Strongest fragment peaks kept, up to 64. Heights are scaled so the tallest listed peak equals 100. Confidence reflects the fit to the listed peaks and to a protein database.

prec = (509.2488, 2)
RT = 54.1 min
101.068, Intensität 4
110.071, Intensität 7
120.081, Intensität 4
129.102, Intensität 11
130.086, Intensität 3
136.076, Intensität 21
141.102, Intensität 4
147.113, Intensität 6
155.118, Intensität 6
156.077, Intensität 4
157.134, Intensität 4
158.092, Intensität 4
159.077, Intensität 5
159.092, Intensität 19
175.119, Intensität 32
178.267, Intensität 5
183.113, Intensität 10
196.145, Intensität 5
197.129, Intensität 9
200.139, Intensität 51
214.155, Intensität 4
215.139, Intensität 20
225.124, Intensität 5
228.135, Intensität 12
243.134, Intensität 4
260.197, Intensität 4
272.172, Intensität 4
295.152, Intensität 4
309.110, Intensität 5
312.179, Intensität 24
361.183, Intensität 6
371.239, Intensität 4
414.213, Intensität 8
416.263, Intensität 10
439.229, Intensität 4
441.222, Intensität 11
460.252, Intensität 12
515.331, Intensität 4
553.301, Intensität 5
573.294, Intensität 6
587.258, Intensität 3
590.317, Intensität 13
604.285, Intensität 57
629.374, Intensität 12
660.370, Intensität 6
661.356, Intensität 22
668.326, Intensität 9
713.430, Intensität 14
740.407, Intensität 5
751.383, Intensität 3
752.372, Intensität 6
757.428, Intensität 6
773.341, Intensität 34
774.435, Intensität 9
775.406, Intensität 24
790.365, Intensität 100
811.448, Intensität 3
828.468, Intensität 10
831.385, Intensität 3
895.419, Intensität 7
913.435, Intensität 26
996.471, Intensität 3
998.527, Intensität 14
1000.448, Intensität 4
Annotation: 175.119 is y1 +R; 312.179 is y2 +H; 441.222 is y3 +E; 604.285 is y4 +Y; 790.365 is y5 +W; 228.135 is b2 +NL; 414.213 is b3 +W; 158.092 is y1-NH3; 295.152 is y2-NH3; 587.258 is y4-NH3; 773.341 is y5-NH3; 200.139 is a2; 110.071 is imm. H; 136.076 is imm. Y; 159.092 is imm. W
What it could be:
#1 NLWYEHR [99%]
Chemical formula: C47H64N14O12 | Explained intensity: 51% | Bonds covered: 5 of 6 | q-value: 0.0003 | Source protein: Isocitrate dehydrogenase [NADP] (g.34857, A0A1B6GLY1) | Residues whose order the peaks leave open: N1-L2

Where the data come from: Conditions of this sample: organism: Cuerna striata; material: spermatostyles (pooled from several males); extract: SDS-PAGE gel slice, in-gel tryptic digest; fraction: gel slice 3. The digest was prepared with trypsin. Measured on Orbitrap Fusion Lumos.